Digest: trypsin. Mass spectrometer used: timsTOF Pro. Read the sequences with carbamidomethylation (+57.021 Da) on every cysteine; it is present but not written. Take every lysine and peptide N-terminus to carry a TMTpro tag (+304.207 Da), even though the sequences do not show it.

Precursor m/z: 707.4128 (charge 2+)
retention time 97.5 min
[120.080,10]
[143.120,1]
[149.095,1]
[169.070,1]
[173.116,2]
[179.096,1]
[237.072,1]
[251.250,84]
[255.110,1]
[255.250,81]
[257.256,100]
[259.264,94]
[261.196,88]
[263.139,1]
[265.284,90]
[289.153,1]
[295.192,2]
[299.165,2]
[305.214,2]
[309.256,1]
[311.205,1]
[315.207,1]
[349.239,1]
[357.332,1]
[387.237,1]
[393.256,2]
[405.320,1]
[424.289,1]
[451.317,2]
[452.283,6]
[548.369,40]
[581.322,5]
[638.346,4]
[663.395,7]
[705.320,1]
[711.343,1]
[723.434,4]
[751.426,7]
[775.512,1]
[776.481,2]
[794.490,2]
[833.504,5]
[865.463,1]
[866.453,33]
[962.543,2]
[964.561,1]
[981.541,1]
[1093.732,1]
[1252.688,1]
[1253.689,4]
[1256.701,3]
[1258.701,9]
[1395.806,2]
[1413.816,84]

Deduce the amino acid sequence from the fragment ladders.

The 2+ precursor ion, m/z 707.4128, has neutral mass 1412.811 Da.

y series, C-terminal residue first, counted from water plus a proton (19.018):
y1 451.317: +432.299 = K(+304.21)
y2 548.369: +97.052 = P
y3 663.395: +115.026 = D
y4 776.481: +113.086 = L/I
y5 833.504: +57.023 = G
y6 962.543: +129.039 = E
Delta (MH+ - last y): 451.28 = F with the terminal +304.21

In the b series, reading runs from the N-terminus and begins at a proton (1.007):
b1 452.283: +451.276 = F with the terminal +304.21
b2 581.322: +129.039 = E
b3 638.346: +57.024 = G
b4 751.426: +113.080 = L/I
b5 866.453: +115.027 = D
Between the last b ion and the whole peptide (MH+ - H2O): 529.35 = a gap (could be K(+304.21) + P, in either order)

The matched peptide reads FEGIDPK and has a calculated mass of 1412.816 Da. Note that the steps do not separate L from I.

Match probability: 0.99
Peak annotations: 120.080 [imm(F)], 305.214 [cleaved tag], 424.289 [a1], 451.317 [y1], 452.283 [b1], 548.369 [y2], 581.322 [b2], 638.346 [b3], 663.395 [y3], 723.434 [a4], 751.426 [b4], 776.481 [y4], 833.504 [y5], 866.453 [b5], 962.543 [y6], 1413.816 [precursor]